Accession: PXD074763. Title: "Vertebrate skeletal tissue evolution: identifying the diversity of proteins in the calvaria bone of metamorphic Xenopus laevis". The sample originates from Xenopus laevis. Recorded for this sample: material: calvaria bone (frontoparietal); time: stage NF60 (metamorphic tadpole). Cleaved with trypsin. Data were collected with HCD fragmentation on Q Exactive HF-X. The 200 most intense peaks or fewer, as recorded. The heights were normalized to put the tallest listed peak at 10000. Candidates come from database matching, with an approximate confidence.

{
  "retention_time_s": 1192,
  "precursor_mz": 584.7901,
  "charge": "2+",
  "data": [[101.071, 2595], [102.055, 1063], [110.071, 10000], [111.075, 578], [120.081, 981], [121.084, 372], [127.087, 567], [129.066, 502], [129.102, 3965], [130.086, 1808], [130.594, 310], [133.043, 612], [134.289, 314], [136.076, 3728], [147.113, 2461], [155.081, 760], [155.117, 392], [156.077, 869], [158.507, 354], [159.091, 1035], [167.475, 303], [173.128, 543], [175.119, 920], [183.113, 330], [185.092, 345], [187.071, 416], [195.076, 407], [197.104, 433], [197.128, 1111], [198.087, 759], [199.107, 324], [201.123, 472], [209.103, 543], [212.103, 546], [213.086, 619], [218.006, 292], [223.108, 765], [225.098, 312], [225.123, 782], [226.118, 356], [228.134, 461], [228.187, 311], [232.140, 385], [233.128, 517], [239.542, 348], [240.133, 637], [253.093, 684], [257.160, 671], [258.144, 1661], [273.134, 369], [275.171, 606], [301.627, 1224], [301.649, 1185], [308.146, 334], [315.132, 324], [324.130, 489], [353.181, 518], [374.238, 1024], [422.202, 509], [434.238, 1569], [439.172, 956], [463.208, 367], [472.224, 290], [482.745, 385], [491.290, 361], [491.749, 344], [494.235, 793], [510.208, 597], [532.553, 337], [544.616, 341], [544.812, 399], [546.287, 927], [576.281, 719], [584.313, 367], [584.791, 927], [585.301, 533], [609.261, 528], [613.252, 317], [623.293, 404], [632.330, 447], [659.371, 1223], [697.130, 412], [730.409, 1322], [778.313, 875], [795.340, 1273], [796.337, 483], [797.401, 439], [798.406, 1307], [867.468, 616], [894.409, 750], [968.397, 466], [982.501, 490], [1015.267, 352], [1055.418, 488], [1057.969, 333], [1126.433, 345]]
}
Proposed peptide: WDHALGDVQK
Assignment confidence: very high, 99%
Mods: none
Monoisotopic mass: 1167.5673 Da
Stretches of unproven order: G6-D7
Fragment ions: 147.11 = y1, 275.17 = y2, 374.24 = y3, 546.29 = y5, 659.37 = y6, 730.41 = y7, 867.47 = y8, 434.24 = y8(2+), 982.50 = y9, 491.75 = y9(2+), 439.17 = b3, 510.21 = b4, 623.29 = b5, 795.34 = b7, 894.41 = b8, 129.10 = y1-H2O, 130.09 = y1-NH3, 257.16 = y2-H2O, 258.14 = y2-NH3, 482.75 = y9-H2O(2+), 576.28 = parent-NH3(2+), 584.79 = parent(2+), 324.13 = internal DHA, 101.07 = imm. Q, 110.07 = imm. H, 159.09 = imm. W, 111.08 = imm. H M+1, 796.34 = b7 M+1